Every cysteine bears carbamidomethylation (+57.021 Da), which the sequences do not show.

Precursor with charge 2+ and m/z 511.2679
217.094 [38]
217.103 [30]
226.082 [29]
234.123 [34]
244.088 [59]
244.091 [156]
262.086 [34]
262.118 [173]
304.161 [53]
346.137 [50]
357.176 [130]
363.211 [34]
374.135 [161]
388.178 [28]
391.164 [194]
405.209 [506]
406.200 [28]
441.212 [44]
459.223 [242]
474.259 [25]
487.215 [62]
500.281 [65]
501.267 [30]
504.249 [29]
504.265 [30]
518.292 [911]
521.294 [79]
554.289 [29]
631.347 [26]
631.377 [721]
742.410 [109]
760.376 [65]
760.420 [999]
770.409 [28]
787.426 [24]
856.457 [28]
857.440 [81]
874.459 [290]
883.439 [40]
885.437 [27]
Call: FNELLTER
Posterior probability: 0.99
Modified residues: none; Molecular formula: C45H72N12O15; Error: -2.7 ppm; Matched intensity: 84%; Bond coverage: 6 of 7; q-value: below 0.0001; Species: Caulobacter vibrioides; Stretches of unproven order: E7-R8
Ions assigned:
  760.420 y6
  518.292 y4
  631.377 y5
  405.209 y3
  874.459 y7
  391.164 b3
  262.118 b2
  374.135 b3-NH3
  244.091 internal NE
  357.176 internal NEL
  742.410 y6-H2O
  857.440 y7-NH3
  500.281 y4-H2O
  487.215 b4-NH3
  304.161 y2
  234.123 a2
  501.267 y4-NH3
  226.082 internal NE-H2O
  504.249 b4
  388.178 y3-NH3
  856.457 y7-H2O

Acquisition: Species of origin: Caulobacter vibrioides NA1000. Sample conditions: strain: NA1000; medium: PYE. The proteins underwent trypsin digestion. Run on timsTOF Pro.